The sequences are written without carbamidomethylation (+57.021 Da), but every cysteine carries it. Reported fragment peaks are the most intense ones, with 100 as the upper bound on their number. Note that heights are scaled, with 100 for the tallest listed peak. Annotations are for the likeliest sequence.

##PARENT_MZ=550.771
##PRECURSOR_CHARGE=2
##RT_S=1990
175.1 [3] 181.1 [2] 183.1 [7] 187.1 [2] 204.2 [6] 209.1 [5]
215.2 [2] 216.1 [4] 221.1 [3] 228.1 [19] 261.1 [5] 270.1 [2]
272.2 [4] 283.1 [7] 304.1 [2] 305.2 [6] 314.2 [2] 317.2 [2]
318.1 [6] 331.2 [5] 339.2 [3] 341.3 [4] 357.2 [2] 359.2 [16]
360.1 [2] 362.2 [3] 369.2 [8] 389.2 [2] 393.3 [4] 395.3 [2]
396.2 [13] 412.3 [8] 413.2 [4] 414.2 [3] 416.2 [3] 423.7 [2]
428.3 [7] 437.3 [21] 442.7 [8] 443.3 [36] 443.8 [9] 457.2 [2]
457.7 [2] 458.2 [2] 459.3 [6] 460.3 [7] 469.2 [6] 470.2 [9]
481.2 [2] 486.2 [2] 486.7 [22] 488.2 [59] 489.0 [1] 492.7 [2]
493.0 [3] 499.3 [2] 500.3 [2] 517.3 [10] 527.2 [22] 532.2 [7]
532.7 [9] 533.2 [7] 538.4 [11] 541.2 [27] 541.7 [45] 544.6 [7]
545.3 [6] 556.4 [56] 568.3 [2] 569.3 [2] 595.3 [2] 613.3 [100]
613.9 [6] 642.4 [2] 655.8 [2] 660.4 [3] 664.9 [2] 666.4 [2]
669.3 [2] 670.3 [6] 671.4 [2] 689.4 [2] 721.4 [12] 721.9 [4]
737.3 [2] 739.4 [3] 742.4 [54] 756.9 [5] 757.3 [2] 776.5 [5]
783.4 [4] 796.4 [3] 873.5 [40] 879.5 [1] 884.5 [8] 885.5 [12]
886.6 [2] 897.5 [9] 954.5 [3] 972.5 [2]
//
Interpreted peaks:
- y2 +GK, 204.2
- y3 +T, 305.2
- y4 +G, 362.2
- y5 +P, 459.3
- y6 +P, 556.4
- y7 +G, 613.3
- y8 +E, 742.4
- y9 +M, 873.5
- y9(2+), 437.3
- y10 +V, 972.5
- y10(2+), 486.7
- b3 +GAV, 228.1
- b4 +M, 359.2
- b5 +E, 488.2
- b6 +G, 545.3
- b7 +P, 642.4
- b8 +P, 739.4
- b9 +G, 796.4
- b10 +T, 897.5
- y6-H2O, 538.4
- b4-H2O, 341.3
- b5-H2O, 470.2
- b6-H2O, 527.2
- b8-H2O, 721.4
- a4, 331.2
- a5, 460.3
- a6, 517.3
- precursor-H2O(2+), 541.7
- b4 iso1, 360.1
- b5 iso1, 489.0
Candidates:
- GAVMEGPPGTGK (prob. 99%)
PTMs: none
Monoisotopic mass: 1099.5332 Da
Matched intensity: 63%
Cleavages seen: 9 of 11
Protein match: AAA+ ATPase domain-containing protein (AB1Y20_006266, A0AB34J1D8)
Protein positions: 235-246
Protein's organism: Prymnesium parvum
Measured neutral mass: 1099.527 Da

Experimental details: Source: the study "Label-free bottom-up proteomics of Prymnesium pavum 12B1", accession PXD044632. Species: Prymnesium parvum. Bottom-up label-free proteomics of the haptophyte alga Prymnesium parvum strain 12B1, aimed at finding tryptic peptides that confirm expression of the putative giant PKZILLA polyketide synthase proteins. One cell pellet was digested and injected three times as technical replicates. Recorded for this sample: strain: 12B1; material: lyophilized cell pellet; extract: tryptic peptides (urea/SDS lysate). The proteins underwent trypsin digestion. MS2 spectra: CID, acquired on Orbitrap Fusion. Fragments were measured at unit resolution, so match them within 0.5 m/z.